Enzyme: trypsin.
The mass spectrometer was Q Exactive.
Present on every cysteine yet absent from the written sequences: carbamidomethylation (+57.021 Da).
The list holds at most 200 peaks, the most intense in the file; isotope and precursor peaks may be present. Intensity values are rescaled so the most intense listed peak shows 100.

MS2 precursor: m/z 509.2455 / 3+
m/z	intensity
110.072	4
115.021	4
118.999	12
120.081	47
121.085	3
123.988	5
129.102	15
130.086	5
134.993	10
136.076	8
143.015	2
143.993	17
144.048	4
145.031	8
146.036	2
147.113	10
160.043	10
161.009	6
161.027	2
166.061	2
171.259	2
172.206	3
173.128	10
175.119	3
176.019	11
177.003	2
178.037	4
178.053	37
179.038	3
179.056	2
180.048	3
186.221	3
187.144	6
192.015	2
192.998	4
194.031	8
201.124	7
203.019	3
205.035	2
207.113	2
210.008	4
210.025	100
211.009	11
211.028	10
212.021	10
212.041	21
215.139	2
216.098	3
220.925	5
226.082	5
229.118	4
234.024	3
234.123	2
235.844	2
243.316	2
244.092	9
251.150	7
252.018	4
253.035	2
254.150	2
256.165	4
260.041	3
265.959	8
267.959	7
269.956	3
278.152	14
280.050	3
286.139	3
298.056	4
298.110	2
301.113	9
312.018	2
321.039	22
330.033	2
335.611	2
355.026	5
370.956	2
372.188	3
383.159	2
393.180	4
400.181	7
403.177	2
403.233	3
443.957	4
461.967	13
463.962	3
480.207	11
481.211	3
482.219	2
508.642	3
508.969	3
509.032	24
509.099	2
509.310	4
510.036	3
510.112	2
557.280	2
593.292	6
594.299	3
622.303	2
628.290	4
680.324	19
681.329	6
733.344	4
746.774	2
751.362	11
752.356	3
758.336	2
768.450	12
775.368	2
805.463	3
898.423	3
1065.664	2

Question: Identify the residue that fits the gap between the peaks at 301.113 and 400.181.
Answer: Subtraction gives 99.068, which matches the residue mass of valine (V) (99.068).

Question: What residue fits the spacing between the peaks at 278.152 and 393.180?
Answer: gap=115.028; residue=aspartate (D); residue mass=115.027

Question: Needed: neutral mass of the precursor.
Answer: Evaluating 3 × (m/z − 1.00728) gives 1524.715 Da.

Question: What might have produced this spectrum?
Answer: NEGVVEFASLSDMK (near certain)

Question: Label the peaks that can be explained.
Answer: Imm-F (120.081), Imm-F iso1 (121.085), y1-H2O (129.102), y1-NH3 (130.086), y1 (147.113), a2 (216.098), b2-H2O (226.082), b2 (244.092), int(GVV) (256.165), y2 (278.152), int(EGV) (286.139), b3 (301.113), a4 (372.188), b4-NH3 (383.159), y3 (393.180), b4 (400.181), int(SLSD) (403.177), y4 (480.207), y4 iso1 (481.211), y5 (593.292), y5 iso1 (594.299), b6 (628.290), y6 (680.324), y6 iso1 (681.329), y7-H2O (733.344), y7 (751.362), b7-NH3 (758.336), y8 (898.423)

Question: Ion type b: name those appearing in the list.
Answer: b2, b3, b4 and b6.

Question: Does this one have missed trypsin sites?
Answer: The peptide contains none.

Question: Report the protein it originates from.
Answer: Serine-arginine protein 55 (B52, P26686), residues 157 to 170.

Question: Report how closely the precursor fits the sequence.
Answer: From the calculated m/z, 509.2449, an error of +1.1 ppm follows.